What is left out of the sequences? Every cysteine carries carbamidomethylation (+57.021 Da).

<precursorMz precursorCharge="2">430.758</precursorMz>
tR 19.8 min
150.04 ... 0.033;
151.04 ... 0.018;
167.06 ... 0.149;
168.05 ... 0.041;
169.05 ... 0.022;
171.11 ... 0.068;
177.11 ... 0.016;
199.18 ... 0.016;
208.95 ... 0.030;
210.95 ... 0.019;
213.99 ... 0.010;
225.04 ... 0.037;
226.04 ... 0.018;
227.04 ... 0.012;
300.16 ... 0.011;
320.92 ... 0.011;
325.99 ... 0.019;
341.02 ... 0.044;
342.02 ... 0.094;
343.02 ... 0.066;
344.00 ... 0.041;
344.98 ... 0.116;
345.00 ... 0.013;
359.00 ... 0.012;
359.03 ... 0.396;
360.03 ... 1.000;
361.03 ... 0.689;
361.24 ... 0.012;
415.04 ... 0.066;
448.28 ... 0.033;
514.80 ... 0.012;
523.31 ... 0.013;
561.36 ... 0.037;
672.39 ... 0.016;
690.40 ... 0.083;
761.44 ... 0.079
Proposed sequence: VAELSK[hydroxyisobutyryl]K
How sure: speculative, 35%
Neutral mass: 859.501 Da
What each peak is:
mz,ion
361.24,y2
448.28,y3
561.36,y4
690.40,y5
761.44,y6
171.11,b2
300.16,b3
672.39,y5-H2O

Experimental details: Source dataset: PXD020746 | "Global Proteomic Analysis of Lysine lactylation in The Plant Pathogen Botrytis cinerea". The digesting enzyme was trypsin. Spectra were acquired by HCD fragmentation; the instrument was Q Exactive HF.